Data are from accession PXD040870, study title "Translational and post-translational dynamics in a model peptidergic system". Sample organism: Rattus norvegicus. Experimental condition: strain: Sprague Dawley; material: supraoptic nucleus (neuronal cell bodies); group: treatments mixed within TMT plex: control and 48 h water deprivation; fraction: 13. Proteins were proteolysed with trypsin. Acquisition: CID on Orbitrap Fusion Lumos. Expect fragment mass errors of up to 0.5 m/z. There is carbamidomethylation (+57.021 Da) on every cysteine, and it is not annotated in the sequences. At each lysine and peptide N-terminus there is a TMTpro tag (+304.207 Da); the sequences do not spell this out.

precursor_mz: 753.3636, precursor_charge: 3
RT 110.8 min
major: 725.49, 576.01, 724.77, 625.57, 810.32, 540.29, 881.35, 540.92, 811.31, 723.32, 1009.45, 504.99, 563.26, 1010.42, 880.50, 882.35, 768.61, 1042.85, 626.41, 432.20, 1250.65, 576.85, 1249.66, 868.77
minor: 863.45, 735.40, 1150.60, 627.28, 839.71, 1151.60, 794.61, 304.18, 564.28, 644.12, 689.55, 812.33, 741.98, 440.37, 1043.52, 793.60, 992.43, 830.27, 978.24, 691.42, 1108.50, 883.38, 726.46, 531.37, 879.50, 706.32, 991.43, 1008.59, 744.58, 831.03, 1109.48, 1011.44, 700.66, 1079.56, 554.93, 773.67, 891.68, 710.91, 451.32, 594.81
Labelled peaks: y2 +ER 304.18, y3 +Q 432.20, y4 +M 563.26, y5 +C 723.32, y6 +S 810.32, y7 +A 881.35, y8 +Q 1009.45, y9 +V 1108.50, y9++ 554.93, y11 +AA 1250.65, b2 +LL 531.37, b3 +C 691.42, b5 +GM 879.50, b6 +E 1008.59, b7 +A 1079.56, b7++ 540.29, b8 +A 1150.60, b8++ 576.01, b9 +V 1249.66, b9++ 625.57, b10++ +Q 689.55, b11++ +A 724.77, b12++ +S 768.61, b16++ 1042.85, y5-NH3 706.32, y7-H2O 863.45, y8-NH3 992.43, b6++ or y8++ 504.99, y4 iso1 564.28, y6 iso1 811.31, y7 iso1 882.35, y8 iso1 1010.42, y9 iso1 1109.48
Top candidate: LLCGMEAAVQASCMQER, probability 0.99
PTMs: only the fixed ones; Calculated monoisotopic mass: 2257.0648 Da; Bond coverage: 14 of 16; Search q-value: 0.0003; Protein: Syntaphilin (Snph, B5DF41); Position in protein: 296-312; Order taken from the database: L1-L2, G4-M5